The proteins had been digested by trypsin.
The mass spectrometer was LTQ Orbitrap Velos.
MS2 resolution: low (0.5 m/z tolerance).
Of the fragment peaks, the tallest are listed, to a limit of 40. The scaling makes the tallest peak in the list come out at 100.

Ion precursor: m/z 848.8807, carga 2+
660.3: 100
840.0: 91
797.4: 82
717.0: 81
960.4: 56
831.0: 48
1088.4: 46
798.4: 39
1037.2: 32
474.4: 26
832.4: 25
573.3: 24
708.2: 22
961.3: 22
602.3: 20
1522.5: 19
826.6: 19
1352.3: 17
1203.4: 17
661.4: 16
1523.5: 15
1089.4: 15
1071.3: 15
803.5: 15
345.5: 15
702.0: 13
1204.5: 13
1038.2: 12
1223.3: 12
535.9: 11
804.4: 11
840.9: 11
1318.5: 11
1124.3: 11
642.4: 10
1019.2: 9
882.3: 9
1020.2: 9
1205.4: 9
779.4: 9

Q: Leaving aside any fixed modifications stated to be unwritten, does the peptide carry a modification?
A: None to report.

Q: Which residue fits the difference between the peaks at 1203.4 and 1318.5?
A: The two peaks differ by 115.1; this matches aspartate (D), residue mass 115.0.

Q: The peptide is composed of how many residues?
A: 14 residues long.

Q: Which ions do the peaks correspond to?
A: 573.3 is y5, 660.3 is y6 +S, 797.4 is y7 +H, 960.4 is y8 +Y, 1088.4 is y9 +Q, 1203.4 is y10 +D, 602.3 is y10 2+, 1318.5 is y11 +D, 717.0 is y12 2+ +N, 1037.2 is b8, 1124.3 is b9 +S, 1223.3 is b10 +V, 1352.3 is b11 +E, 1522.5 is b13 +AV, 779.4 is y7-H2O, 1071.3 is y9-NH3, 535.9 is y9-H2O 2+, 882.3 is b7-H2O, 1019.2 is b8-H2O, 840.0 is precursor-H2O 2+, 661.4 is y6 iso1, 798.4 is y7 iso1, 961.3 is y8 iso1, 1038.2 is b8 iso1, 1089.4 is y9 iso1, 1204.5 is y10 iso1, 1523.5 is b13 iso1

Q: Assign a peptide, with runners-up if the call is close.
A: TYNDDQYHSVEAVR [0.99]

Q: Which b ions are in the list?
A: b8, b9, b10, b11 and b13.

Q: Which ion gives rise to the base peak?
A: The signal at m/z 660.3 is annotated y6: the last 6 residues (SVEAVR), charge 1+.

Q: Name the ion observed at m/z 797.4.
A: The peak at m/z 797.4 is assigned to y7, which represents the last 7 residues (HSVEAVR), charge 1+.